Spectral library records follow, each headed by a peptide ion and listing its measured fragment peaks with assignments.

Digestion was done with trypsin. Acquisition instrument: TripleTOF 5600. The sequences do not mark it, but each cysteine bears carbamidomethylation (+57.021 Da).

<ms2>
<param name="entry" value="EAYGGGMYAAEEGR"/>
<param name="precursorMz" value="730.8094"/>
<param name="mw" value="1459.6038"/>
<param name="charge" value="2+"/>
<masses>136.074 155.084 173.089 175.115 201.086 201.120 232.141 239.094 296.190 346.134 357.112 359.198 361.183 362.169 375.129 399.016 437.086 455.094 461.191 490.226 517.202 535.119 537.213 561.263 562.275 631.275 632.287 681.873 681.919 682.382 691.380 741.420 795.362 796.373 812.309 872.382 920.482 926.400 945.484 963.538 983.431 984.437 1004.556 1005.522 1040.453 1097.470 1097.540 1098.425 1260.517 1261.456 1261.530 1262.558 1460.720</masses>
<heights>10 1 3 2 2 4 4 2 2 4 6 6 5 3 3 4 24 100 4 6 7 5 3 11 1 4 17 21 8 47 3 2 14 16 3 1 2 4 3 2 5 7 3 3 9 11 2 4 1 1 4 1 51</heights>
<ann>"Imm-Y" "" "a2+" "" "b2+" "" "y2+" "" "" "" "" "" "y3+" "" "" "" "" "" "" "y4+" "b6-H2O+" "" "" "y5+" "" "" "" "" "" "" "" "" "y7+" "" "" "" "" "y8+" "" "" "y9+" "" "" "" "y10+" "y11+" "" "" "y12+" "" "" "" ""</ann>
</ms2>
Posterior probability: 0.99